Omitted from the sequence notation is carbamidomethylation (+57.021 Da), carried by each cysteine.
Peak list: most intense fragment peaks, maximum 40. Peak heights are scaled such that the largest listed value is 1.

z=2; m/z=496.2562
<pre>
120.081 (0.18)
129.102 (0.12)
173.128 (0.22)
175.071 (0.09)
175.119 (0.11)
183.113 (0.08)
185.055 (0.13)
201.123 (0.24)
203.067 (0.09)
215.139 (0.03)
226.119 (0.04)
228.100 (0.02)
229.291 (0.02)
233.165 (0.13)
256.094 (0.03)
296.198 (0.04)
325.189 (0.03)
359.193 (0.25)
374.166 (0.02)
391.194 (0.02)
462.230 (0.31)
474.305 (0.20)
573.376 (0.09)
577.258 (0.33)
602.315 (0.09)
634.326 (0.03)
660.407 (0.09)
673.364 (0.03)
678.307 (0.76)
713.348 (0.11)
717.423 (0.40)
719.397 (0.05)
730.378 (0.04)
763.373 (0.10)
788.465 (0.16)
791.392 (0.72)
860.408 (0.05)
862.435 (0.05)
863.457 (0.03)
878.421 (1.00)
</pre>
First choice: ISLTDASER
Match probability: 99%
Modifications: none | Formula: C40H70N12O17 | Calculated mass: 990.4982 Da | Precursor mass error: -0.3 ppm | Intensity explained: 60% | Cleavages seen: 7 of 8
Ion assignments:
* 175.119 = y1
* 391.194 = y3
* 462.230 = y4
* 577.258 = y5
* 678.307 = y6
* 791.392 = y7
* 878.421 = y8
* 201.123 = b2
* 374.166 = y3-NH3
* 860.408 = y8-H2O
* 183.113 = b2-H2O
* 296.198 = b3-H2O
* 173.128 = a2
* 215.139 = internal-LT

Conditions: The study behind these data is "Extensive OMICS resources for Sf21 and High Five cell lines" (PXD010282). Species listed for the study: Spodoptera frugiperda and Trichoplusia ni. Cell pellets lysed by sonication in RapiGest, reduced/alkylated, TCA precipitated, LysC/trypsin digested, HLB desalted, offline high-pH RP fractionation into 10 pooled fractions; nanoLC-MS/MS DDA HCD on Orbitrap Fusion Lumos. Conditions of this sample: strain: High Five; material: cells; extract: tryptic peptides, high pH reversed-phase prefractionated; method: MaxQuant Andromeda peak list, HCD FTMS. Protein cleavage by trypsin. Note that fragments of known charge are reported as if singly charged.